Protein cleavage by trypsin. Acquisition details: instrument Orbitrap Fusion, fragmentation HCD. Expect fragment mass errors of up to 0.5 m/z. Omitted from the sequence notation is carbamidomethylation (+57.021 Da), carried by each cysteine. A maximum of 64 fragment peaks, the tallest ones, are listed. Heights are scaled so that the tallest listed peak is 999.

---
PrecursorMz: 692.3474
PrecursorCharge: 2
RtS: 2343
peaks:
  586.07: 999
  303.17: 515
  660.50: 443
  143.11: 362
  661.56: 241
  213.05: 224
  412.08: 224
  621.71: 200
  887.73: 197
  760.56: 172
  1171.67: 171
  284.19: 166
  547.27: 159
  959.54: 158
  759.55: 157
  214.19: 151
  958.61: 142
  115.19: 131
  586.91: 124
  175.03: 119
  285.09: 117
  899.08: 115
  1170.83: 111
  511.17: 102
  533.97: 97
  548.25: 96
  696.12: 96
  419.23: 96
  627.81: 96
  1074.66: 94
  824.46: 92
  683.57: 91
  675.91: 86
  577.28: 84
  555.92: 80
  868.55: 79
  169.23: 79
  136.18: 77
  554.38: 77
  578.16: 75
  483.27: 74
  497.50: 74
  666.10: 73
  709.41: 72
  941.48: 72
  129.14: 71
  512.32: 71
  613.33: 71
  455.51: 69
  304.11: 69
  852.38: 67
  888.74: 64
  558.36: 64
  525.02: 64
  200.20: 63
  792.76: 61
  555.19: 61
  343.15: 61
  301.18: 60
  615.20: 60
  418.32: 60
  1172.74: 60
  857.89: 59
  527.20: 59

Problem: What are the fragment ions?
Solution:
586.07	y10(2+)
303.17	y2
660.50	y5
143.11	b2
661.56	y5 M+1
621.71	y11(2+)
887.73	y7
547.27	y4
759.55	y6
958.61	y8
115.19	a2
175.03	y1
1170.83	y10
683.57	parent-H2O(2+)
497.50	b6
941.48	y8-NH3
888.74	y7 M+1
418.32	y3

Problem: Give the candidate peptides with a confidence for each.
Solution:
#1 AAAPDAQVLEDQR, probability 0.99

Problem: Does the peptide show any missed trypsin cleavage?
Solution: None.

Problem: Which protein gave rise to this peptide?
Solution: DUF808 domain-containing protein (KEC54_09945, A0AAX3WJR8), residues 133 to 145 (not unique: other genes encoding it, 1).

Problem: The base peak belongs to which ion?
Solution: m/z 586.07 is assigned as y10(2+), that is, the last 10 residues (PDAQVLEDQR), charge 2+.

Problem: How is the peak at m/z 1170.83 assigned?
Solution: The peak at m/z 1170.83 belongs to y10, i.e. the last 10 residues (PDAQVLEDQR), charge 1+.